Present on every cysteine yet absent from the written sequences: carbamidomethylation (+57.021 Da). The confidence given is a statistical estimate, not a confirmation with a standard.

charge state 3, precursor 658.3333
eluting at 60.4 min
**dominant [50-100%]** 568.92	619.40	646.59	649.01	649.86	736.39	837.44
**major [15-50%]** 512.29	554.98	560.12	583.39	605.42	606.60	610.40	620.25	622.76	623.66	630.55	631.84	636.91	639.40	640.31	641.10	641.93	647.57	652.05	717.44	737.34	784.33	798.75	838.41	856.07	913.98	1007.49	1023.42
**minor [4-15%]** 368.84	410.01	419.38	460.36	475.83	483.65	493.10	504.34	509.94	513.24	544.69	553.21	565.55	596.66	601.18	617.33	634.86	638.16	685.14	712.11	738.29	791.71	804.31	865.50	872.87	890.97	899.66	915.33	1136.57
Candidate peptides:
  VHADDLSVEGITPSEYLK (prob. 90%)
Modifications: none | Calculated monoisotopic mass: 1971.9789 Da | Mass error: -0.4 ppm | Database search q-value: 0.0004 | Observed mass: 1971.978 Da
What each peak is: y6^2 368.84 | b8^2 or y7^2 419.38 | b9^2 483.65 | y9^2 504.34 | b10^2 512.29 | y10^2 or b11^2 568.92 | b12^2 619.40 | y5 639.40 | y6 736.39 | y6 M+1 737.34 | y7 or b8 837.44 | b17^2 913.98 | y9 1007.49 | b10 1023.42 | y10 or b11 1136.57

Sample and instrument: The enzyme used for digestion was trypsin. Which fragmentation method? CID. Fragment tolerance: 0.5 m/z.